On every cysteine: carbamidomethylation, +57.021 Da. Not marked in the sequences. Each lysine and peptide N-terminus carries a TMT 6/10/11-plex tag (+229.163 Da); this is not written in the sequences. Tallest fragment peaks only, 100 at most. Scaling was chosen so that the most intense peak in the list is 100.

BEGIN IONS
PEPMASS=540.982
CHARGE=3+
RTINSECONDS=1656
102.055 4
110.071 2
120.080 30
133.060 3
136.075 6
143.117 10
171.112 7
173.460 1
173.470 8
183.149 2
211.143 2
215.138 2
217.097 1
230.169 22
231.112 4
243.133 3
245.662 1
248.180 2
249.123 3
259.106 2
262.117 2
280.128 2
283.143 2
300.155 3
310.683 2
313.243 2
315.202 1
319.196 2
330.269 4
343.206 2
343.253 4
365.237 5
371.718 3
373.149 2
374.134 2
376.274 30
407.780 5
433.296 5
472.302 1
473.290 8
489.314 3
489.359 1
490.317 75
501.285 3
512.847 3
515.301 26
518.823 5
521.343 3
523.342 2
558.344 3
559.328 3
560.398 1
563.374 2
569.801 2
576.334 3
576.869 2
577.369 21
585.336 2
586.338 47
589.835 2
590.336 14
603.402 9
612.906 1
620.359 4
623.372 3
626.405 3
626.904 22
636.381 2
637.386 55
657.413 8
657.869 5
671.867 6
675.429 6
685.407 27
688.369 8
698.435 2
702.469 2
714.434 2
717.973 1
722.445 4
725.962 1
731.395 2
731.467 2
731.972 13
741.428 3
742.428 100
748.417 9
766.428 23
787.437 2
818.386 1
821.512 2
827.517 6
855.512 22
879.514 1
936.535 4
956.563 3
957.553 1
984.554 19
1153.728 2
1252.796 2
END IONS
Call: LGDAVGLEFNK
Assignment confidence: 99%
PTMs: only the fixed ones; Chemical formula: C68[13C]8H123N15[15N]2O21; Explained intensity: 69%; Bonds covered: 9 of 10; Protein match: GB1/RHD3-type G domain-containing protein (SEY1, G0RYQ1); Location: 511-521; Taxon: Chaetomium thermophilum; Stretches of unproven order: G2-D3
Annotated peaks:
ion	m/z
y1	376.274
y2	490.317
y2++	245.662
y3	637.386
y3++	319.196
y4	766.428
y5	879.514
y6	936.535
b1	343.253
b3	515.301
b4	586.338
b5	685.407
b6	742.428
b7	855.512
b8	984.554
y2-NH3	473.290
y3-NH3	620.359
y3-NH3++	310.683
y4-H2O	748.417
a4	558.344
a5	657.413
a6	714.434
a7	827.517
a8	956.563
int. AV-CO	143.117
int. AV	171.112
int. LE-CO	215.138
int. LE	243.133
int. FN	262.117
int. GLE	300.155
imm E	102.055
imm F	120.080
intact tag	230.169
Probably mixed in: QKVPLEVPLVIGGK (4+, m/z 541.86): y2 433.296, y4 603.402, y5 702.469, b6 1153.728, b7 1252.796

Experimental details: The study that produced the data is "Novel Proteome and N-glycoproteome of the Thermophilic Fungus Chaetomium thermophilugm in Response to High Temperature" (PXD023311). Organism: Thermochaetoides thermophila. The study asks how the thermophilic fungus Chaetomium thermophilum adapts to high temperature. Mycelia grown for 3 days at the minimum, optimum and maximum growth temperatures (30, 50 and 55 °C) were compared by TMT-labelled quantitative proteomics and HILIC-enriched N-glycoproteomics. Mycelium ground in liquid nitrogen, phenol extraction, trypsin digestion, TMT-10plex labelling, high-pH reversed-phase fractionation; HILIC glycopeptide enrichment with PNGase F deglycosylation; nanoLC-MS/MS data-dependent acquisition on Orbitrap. Recorded for this sample: strain: CGMCC 3.17990; material: mycelium; medium: CCM medium; time: 3 days growth; temperature: 30, 50 and 55 °C mixed in one TMT set; fraction: 6. The digest was prepared with trypsin. MS/MS on Q Exactive Plus, fragmentation by HCD.